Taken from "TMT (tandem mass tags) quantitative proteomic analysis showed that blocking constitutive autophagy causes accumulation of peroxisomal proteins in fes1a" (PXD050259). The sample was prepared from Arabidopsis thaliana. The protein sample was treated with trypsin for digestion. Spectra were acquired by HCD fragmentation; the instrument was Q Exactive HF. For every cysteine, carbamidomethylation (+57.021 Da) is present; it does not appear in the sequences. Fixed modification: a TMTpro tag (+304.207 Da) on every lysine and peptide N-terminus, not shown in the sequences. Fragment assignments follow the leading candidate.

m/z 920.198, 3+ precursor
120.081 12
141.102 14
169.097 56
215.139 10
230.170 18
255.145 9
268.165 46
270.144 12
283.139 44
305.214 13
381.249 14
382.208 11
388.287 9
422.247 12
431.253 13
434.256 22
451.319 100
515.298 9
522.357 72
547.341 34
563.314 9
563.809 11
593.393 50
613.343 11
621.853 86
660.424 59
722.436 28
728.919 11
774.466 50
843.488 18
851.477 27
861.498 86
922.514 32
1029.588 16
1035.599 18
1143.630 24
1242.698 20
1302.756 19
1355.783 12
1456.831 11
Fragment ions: y(1) +K 451.319, y(2) +A 522.357, y(3) +A 593.393, y(4) +E 722.436, y(5) +E 851.477, y(6) +A 922.514, y(7) +L 1035.599, y(10) +PAV 1302.756, b(1) +E 434.256, b(2) +L 547.341, b(3) +I 660.424, b(4) +N 774.466, b(5) +S 861.498, b(7) +PA 1029.588, b(8) +N 1143.630, b(9) +V 1242.698, b(10) +L 1355.783, b(11) +T 1456.831, b(5)-H2O 843.488, PA-CO internal 141.102, PA internal 169.097, LT internal 215.139, PAV internal 268.165, TPA internal 270.144, PAN internal 283.139, PAVL internal 381.249, PANV internal 382.208, cleaved tag 305.214
Candidates, best first:
1. ELINSPANVLTPAVLAEEAAK (0.99)
PTMs: only the fixed ones | Monoisotopic mass: 2757.5773 Da | Explained intensity: 82% | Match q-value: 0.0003 | Neutral mass: 2757.572 Da